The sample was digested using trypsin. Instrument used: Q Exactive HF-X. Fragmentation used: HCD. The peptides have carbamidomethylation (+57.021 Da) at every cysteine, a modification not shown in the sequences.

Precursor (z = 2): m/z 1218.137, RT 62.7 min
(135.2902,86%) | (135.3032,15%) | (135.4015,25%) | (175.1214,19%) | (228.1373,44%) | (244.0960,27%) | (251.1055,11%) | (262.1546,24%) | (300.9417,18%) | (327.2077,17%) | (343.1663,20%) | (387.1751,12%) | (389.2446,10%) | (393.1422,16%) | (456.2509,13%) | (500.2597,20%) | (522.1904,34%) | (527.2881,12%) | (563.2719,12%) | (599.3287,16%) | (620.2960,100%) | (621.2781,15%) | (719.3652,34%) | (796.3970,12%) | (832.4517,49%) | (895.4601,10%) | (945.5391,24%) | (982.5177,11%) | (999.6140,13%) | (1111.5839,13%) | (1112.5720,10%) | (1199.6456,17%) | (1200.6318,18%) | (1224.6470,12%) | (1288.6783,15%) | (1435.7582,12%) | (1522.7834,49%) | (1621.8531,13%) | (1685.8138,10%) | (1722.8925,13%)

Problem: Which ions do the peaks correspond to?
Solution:
- 228.1373: b2+
- 244.0960: internal GGE
- 327.2077: b3+
- 343.1663: internal NVE
- 456.2509: b4+
- 527.2881: b5+
- 563.2719: y5+
- 620.2960: y6+
- 719.3652: y7+
- 796.3970: b8-H2O+
- 832.4517: y8+
- 895.4601: b9-H2O+
- 945.5391: y9+
- 1288.6783: y12+
- 1435.7582: y13+
- 1522.7834: y14+
- 1621.8531: y15+
- 1722.8925: y16+

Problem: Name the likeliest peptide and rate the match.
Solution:
* LNVEAGETVSFDEVILVGGEETK [strong]

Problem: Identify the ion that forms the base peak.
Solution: For m/z 620.2960, the assignment is y6+: the last 6 residues (GGEETK), charge 1+.

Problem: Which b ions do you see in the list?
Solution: b2, b3, b4 and b5.